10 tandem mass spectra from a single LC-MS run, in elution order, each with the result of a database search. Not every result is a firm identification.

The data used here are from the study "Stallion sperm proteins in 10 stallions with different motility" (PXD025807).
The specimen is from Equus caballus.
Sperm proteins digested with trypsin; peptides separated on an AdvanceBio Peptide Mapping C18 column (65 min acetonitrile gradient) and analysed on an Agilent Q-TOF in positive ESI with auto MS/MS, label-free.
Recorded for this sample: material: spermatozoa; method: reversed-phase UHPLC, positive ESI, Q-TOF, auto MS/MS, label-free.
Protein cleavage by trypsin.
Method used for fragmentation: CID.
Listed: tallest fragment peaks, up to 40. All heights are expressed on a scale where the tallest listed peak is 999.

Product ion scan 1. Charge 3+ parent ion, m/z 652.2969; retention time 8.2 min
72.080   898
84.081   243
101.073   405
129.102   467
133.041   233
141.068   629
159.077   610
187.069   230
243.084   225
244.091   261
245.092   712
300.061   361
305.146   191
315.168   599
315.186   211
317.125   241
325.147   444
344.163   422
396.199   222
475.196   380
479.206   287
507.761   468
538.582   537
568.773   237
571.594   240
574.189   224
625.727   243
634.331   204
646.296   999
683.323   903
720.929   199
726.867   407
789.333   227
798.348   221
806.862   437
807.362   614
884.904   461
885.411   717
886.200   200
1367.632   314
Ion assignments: imm V = 72.080, imm K-NH3 = 84.081, y1-H2O = 129.102, imm C(cam) = 133.041, a2 = 159.077, b2 = 187.069, b3 = 244.091, int(GVC[+57.0215]) = 317.125, b4-H2O = 325.147, y9++ = 568.773, precursor-H2O+++ = 646.296, y11++ = 683.323, y13-NH3++ = 798.348, y13++ = 806.862, y13++ M+1 = 807.362, y15++ = 884.904, y15++ M+1 = 885.411
Suggested sequence: GEGVC[+57.0215]STQNSQQC[+57.0215]MLKK - fairly high
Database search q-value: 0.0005
Protein: Acrosomal vesicle protein 1 (ACRV1, A0A3Q2I040)
Neutral mass: 1953.869 Da

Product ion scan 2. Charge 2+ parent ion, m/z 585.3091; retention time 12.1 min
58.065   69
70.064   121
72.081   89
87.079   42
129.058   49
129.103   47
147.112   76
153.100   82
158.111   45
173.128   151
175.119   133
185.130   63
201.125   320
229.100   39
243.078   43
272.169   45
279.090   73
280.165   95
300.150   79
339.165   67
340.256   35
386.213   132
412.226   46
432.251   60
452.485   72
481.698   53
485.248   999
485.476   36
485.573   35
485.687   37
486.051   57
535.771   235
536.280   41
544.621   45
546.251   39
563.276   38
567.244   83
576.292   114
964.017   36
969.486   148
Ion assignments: imm P = 70.064, imm V = 72.081, a2 = 173.128, y1 = 175.119, b2 = 201.125, int(PM) = 229.100, y2 = 272.169, b3-H2O = 280.165, y3 = 386.213, y8++ = 485.248, y9++ = 535.771, precursor-H2O++ = 576.292, y8 = 969.486
Suggested sequence: VTPMQQVNPR - fairly high
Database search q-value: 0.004
Neutral mass: 1168.604 Da

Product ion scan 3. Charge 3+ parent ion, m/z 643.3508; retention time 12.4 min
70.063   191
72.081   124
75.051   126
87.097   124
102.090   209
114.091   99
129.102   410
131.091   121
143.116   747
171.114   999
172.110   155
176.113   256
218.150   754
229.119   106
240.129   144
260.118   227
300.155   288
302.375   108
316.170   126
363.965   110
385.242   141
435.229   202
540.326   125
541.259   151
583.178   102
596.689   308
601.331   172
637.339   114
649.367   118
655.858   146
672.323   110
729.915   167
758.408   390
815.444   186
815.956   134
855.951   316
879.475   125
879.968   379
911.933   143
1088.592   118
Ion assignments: imm P = 70.063, y1-H2O = 129.102, a2 = 143.116, b2 = 171.114, y2 = 218.150, int(DI) = 229.119, b3 = 300.155, precursor-H2O+++ = 637.339, y14++ = 758.408, b16++ = 855.951, y16++ = 879.475
Suggested sequence: GIEIGTKGEKDIEKPDAK - low
Neutral mass: 1927.031 Da

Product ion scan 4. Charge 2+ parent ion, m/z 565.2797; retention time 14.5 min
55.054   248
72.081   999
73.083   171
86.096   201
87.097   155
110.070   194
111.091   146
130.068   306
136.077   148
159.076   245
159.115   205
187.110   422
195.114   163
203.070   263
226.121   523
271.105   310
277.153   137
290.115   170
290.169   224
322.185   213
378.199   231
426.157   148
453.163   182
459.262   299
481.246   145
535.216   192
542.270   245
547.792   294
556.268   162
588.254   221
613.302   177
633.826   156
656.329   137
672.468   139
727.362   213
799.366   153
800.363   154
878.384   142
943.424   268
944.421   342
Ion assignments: imm L/I = 86.096, b2 = 159.076, b3 = 290.115, precursor-H2O++ = 556.268, y6 = 656.329, y7 = 727.362
Suggested sequence: GTMIAAPDPEK - fairly high
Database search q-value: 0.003
Protein: alpha-mannosidase (MAN2C1, F6YTG8)
Neutral mass: 1128.545 Da

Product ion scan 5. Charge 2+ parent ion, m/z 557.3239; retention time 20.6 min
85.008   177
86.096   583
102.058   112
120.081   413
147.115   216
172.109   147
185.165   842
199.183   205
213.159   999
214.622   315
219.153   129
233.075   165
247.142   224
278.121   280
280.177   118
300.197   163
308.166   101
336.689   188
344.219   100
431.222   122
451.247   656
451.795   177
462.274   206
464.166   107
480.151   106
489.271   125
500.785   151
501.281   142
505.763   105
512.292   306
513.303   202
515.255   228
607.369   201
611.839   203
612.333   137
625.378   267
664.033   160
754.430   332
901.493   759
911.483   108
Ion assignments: imm L/I = 86.096, imm F = 120.081, a2 = 185.165, b2 = 213.159, int(VF) = 247.142, y7++ = 451.247, b4 = 489.271, y8++ = 500.785, y4 = 512.292, y5-H2O = 607.369, y5 = 625.378, y6 = 754.430, y7 = 901.493
Suggested sequence: LVFEISHLR - high
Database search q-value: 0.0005
Protein: Dynein axonemal heavy chain 17 (DNAH17, A0A9L0S2Z6)
Neutral mass: 1112.633 Da

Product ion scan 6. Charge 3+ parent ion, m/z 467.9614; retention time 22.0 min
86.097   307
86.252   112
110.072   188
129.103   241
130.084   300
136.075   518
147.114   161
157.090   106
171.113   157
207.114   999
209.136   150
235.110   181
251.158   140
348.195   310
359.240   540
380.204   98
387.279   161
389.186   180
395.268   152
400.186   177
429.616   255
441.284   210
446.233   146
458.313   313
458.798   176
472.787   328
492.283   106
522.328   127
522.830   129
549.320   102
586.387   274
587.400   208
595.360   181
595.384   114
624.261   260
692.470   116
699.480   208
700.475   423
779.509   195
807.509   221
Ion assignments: imm L/I = 86.097, imm H = 110.072, y3 = 359.240, y11+++ = 429.616, y4-NH3 = 441.284, y4 = 458.313, b8++ = 472.787, b9++ = 522.328, b9++ M+1 = 522.830, b10-NH3++ = 549.320, y5 = 595.360, a7 = 779.509, b7 = 807.509
Suggested sequence: DLRPVLLHVAIR - fairly high
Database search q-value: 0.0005
Protein: Maestro heat like repeat family member 1 (MROH1, A0A9L0QY36)
Neutral mass: 1400.862 Da

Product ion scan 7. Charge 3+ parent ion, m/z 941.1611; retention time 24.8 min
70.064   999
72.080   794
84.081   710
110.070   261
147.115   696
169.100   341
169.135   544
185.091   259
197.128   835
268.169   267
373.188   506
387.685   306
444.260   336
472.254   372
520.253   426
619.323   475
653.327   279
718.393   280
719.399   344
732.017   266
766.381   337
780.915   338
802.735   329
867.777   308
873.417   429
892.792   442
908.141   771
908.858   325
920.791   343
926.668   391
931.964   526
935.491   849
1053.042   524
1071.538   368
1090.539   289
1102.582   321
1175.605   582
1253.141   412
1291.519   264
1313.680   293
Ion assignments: imm P = 70.064, imm V = 72.080, imm K-NH3 = 84.081, imm H = 110.070, y1 = 147.115, a2 = 169.135, int(SP) = 185.091, b2 = 197.128, b3 = 268.169, int(PAGF) = 373.188, a5 = 444.260, b5 = 472.254, int(PAGFF) = 520.253, b6 = 619.323, b7 = 718.393, y15++ = 780.915, y26+++ = 908.141, precursor-NH3+++ = 935.491, y22++ = 1175.605, b24++ = 1253.141
Suggested sequence: VPAGFFVGSYVHGAMHSPSLHNLVLGK - fairly high
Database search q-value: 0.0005
Neutral mass: 2820.461 Da

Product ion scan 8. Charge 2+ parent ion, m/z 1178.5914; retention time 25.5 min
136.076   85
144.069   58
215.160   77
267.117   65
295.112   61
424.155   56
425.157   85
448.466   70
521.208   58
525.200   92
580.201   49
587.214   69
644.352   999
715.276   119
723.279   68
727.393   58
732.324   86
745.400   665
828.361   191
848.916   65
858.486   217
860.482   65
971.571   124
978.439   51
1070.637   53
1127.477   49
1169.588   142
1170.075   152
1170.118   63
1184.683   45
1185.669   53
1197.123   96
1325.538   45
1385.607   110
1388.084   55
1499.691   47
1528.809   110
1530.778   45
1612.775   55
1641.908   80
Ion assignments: imm Y = 136.076, a2 = 267.117, b2 = 295.112, b3 = 424.155, b4 = 587.214, y6 = 644.352, b5 = 715.276, y7-H2O = 727.393, y7 = 745.400, b6 = 828.361, y8 = 858.486, y9 = 971.571, y10 = 1070.637, precursor-H2O++ = 1169.588, precursor-NH3++ = 1170.075, y11 = 1184.683, b11 = 1385.607, y14 = 1528.809, y15 = 1641.908
Suggested sequence: YMEYQLTNENVILTPGPAFR - high
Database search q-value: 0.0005
Protein: 5'-nucleotidase, cytosolic IB (NT5C1B, F7AJ59)
Neutral mass: 2355.168 Da

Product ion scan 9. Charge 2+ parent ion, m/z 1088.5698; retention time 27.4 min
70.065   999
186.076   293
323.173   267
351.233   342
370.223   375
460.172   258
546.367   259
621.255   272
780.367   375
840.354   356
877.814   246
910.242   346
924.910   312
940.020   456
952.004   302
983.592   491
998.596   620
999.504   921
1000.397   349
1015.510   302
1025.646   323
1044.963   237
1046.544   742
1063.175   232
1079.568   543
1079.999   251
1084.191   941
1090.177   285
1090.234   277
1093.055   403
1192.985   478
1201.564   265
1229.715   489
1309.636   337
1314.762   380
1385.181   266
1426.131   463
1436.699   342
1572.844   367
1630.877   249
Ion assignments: b18++ = 1015.510, precursor-H2O++ = 1079.568, y11 = 1314.762, y13 = 1572.844
Suggested sequence: FQAAVSEELQELSNDVLRK - low; SAALPPAARSPAAPGGGSGSGGRAR - very low
Neutral mass: 2175.125 Da

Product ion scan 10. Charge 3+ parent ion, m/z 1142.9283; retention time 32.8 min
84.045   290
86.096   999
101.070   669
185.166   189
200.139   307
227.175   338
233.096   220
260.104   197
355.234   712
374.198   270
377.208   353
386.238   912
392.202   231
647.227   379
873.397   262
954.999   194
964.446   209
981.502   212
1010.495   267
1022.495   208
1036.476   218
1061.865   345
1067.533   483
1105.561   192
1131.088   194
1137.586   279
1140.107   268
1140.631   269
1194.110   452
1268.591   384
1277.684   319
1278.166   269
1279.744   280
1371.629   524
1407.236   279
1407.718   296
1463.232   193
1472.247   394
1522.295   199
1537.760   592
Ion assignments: imm E-H2O = 84.045, imm L/I = 86.096, imm Q = 101.070, b2 = 227.175, b3 = 355.234, y3 = 377.208, b7 = 873.397, y16++ = 954.999, b8 = 1036.476, y26+++ = 1067.533, y19-NH3++ = 1131.088, y21++ = 1277.684
Suggested sequence: ILQMEEEYIQQLC[+57.0215]EDIIHLKPDVVITEK - low
Neutral mass: 3425.763 Da